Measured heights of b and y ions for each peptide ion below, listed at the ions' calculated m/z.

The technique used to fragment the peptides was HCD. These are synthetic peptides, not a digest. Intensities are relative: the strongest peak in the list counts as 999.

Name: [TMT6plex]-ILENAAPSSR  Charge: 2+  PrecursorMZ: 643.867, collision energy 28
175.119 / 300 "y(1)"
262.151 / 50 "y(2)"
343.254 / 999 "b(1)"
446.236 / 370 "y(4)"
456.338 / 370 "b(2)"
517.273 / 200 "y(5)"
585.381 / 460 "b(3)"
588.310 / 140 "y(6)"
699.424 / 210 "b(4)"
702.353 / 599 "y(7)"
770.461 / 300 "b(5)"
831.396 / 310 "y(8)"
841.498 / 959 "b(6)"
944.480 / 849 "y(9)"
1112.615 / 160 "b(9)"

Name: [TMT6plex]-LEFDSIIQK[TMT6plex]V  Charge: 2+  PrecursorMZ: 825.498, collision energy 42
343.254 / 999 "b(1)"
472.297 / 599 "b(2)"
475.344 / 320 "y(2)"
603.403 / 250 "y(3)"
619.365 / 90 "b(3)"
716.487 / 190 "y(4)"
734.392 / 639 "b(4)"
766.958 / 20 "b(9)++"
821.424 / 480 "b(5)"
829.571 / 30 "y(5)"
916.603 / 70 "y(6)"
934.508 / 230 "b(6)"
1031.630 / 30 "y(7)"
1047.592 / 110 "b(7)"
1175.651 / 50 "b(8)"
1178.698 / 30 "y(8)"
1307.741 / 20 "y(9)"

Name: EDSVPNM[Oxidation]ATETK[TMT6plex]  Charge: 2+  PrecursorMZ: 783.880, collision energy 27
245.077 / 20 "b(2)"
332.109 / 80 "b(3)"
376.276 / 40 "y(1)"
431.177 / 40 "b(4)"
477.323 / 50 "y(2)"
520.268 / 10 "y(7)++"
568.795 / 999 "y(8)++"
606.366 / 50 "y(3)"
618.329 / 30 "y(9)++"
661.845 / 10 "y(10)++"
707.414 / 80 "y(4)"
778.451 / 70 "y(5)"
925.486 / 30 "y(6)"
1039.529 / 10 "y(7)"
1136.582 / 190 "y(8)"

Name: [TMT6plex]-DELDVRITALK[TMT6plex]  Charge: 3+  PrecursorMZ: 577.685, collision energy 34
345.197 / 20 "b(1)"
376.276 / 30 "y(1)"
474.240 / 20 "b(2)"
479.264 / 20 "b(6)++"
489.360 / 20 "y(2)"
515.353 / 999 "y(7)++"
560.397 / 20 "y(3)"
587.324 / 10 "b(3)"
629.408 / 10 "y(9)++"
661.445 / 20 "y(4)"
693.930 / 10 "y(10)++"
702.351 / 300 "b(4)"
774.529 / 20 "y(5)"

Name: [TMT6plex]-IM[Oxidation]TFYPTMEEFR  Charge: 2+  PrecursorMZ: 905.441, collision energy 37
175.119 / 579 "y(1)"
322.187 / 839 "y(2)"
343.254 / 999 "b(1)"
451.230 / 320 "y(3)"
490.290 / 80 "b(2)"
580.273 / 90 "y(4)"
591.337 / 60 "b(3)"
711.313 / 70 "y(5)"
738.406 / 140 "b(4)"
812.361 / 20 "y(6)"
901.469 / 190 "b(5)"
909.413 / 410 "y(7)"
1072.477 / 200 "y(8)"
1099.570 / 50 "b(7)"
1219.545 / 400 "y(9)"
1320.593 / 240 "y(10)"
1467.628 / 30 "y(11)"
1488.695 / 20 "b(10)"

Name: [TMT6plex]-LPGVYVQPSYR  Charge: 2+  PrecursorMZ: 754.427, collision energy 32
175.119 / 110 "y(1)"
338.182 / 10 "y(2)"
343.254 / 659 "b(1)"
440.307 / 10 "b(2)"
497.328 / 10 "b(3)"
522.267 / 60 "y(4)"
583.304 / 40 "y(10)++"
596.397 / 50 "b(4)"
650.326 / 50 "y(5)"
749.394 / 30 "y(6)"
759.460 / 70 "b(5)"
858.529 / 60 "b(6)"
912.457 / 80 "y(7)"
986.587 / 100 "b(7)"
1011.526 / 10 "y(8)"
1068.547 / 50 "y(9)"
1165.600 / 999 "y(10)"